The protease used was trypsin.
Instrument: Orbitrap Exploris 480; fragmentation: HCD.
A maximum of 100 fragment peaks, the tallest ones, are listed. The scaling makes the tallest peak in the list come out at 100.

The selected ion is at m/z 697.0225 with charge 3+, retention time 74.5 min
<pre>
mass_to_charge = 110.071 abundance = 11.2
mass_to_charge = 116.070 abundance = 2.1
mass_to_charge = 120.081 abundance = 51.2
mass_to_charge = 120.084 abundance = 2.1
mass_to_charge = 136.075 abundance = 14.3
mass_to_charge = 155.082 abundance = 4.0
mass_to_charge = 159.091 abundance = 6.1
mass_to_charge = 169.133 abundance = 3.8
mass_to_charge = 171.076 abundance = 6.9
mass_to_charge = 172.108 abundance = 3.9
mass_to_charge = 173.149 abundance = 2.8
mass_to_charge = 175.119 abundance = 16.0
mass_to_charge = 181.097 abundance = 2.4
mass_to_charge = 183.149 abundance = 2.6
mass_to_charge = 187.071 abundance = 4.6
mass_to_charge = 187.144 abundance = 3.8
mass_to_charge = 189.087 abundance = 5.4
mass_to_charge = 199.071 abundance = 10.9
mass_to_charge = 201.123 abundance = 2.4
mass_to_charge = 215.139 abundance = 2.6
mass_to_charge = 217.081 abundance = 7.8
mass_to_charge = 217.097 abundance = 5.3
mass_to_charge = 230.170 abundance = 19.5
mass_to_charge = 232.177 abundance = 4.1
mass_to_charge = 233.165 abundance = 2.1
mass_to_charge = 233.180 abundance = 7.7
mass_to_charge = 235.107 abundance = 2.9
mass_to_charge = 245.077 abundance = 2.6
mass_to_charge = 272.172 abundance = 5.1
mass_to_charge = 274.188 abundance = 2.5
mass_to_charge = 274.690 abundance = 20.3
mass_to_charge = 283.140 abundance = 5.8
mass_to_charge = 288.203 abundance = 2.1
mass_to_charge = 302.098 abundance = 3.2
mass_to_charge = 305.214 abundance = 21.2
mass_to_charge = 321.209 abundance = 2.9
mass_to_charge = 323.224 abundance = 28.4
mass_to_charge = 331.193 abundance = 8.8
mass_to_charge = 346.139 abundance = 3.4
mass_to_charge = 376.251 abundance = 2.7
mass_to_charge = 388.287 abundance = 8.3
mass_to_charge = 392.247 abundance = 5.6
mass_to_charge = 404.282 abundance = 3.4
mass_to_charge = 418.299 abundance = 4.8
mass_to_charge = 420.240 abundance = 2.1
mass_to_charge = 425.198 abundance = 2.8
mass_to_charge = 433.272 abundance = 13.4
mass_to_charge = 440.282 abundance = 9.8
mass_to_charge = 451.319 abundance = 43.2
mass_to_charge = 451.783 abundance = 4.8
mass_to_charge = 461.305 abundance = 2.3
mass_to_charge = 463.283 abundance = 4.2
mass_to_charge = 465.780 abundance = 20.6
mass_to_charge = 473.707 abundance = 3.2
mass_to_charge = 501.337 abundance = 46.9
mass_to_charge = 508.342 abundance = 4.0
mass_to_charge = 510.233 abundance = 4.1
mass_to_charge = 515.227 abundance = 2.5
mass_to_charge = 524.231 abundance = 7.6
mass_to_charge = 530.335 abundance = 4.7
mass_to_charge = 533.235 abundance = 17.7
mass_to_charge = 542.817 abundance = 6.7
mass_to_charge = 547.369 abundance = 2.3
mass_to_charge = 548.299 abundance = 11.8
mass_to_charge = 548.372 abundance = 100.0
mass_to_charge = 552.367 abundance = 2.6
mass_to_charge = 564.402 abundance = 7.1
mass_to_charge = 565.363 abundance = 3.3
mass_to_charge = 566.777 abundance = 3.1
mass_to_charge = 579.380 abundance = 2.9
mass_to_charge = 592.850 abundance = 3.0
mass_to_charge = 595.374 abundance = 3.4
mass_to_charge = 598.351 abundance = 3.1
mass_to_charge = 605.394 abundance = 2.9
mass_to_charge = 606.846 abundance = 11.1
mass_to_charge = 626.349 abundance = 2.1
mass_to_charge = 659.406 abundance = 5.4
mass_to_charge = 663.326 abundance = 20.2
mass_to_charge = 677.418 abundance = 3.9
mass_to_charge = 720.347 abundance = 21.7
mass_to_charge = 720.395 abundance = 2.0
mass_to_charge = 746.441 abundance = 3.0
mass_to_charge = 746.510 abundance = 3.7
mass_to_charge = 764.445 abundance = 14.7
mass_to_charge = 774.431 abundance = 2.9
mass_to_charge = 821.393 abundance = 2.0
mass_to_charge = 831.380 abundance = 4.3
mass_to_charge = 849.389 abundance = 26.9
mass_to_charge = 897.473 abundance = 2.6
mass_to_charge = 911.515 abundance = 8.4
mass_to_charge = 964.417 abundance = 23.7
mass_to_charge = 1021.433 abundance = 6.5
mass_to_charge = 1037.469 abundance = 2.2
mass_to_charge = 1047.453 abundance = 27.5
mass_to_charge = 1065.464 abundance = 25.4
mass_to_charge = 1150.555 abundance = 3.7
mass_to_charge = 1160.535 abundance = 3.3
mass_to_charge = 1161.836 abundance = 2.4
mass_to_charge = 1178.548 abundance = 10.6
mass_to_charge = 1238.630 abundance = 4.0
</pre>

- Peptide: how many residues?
  The peptide is 13 residues long.

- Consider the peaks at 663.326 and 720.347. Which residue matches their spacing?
  Gap 57.021: glycine (G), residue mass 57.021.

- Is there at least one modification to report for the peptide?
  Yes. Present: a TMTpro tag on the N-terminus and a TMTpro tag on K13.

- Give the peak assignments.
  y1 +K(tmtpro) 451.319
y2 +P 548.372
y2^2 274.690
y3 +E 677.418
y4 +S 764.445
y5 +F 911.515
b1 +(tmtpro)-Q 433.272
b2 +D 548.299
b3 +D 663.326
b4 +G 720.347
b5 +E 849.389
b6 +D 964.417
b7 +T 1065.464
b8 +L 1178.548
y3-H2O 659.406
y4-H2O 746.441
b5-H2O 831.380
b7-H2O 1047.453
b8-H2O 1160.535
a5 821.393
a7 1037.469
a8 1150.555
internal-GE 187.071
internal-TL-CO 187.144
internal-DT-CO 189.087
internal-DT-H2O 199.071
internal-TL 215.139
internal-DT 217.081
internal-FS-H2O 217.097
internal-FS 235.107
internal-ED 245.077
internal-DGE 302.098
imm F 120.081
intact tag 305.214

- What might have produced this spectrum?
  (tmtpro)-QDDGEDTLFSEPK(tmtpro)
Match confidence: high

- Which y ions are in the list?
  y1, y2, y3, y4 and y5.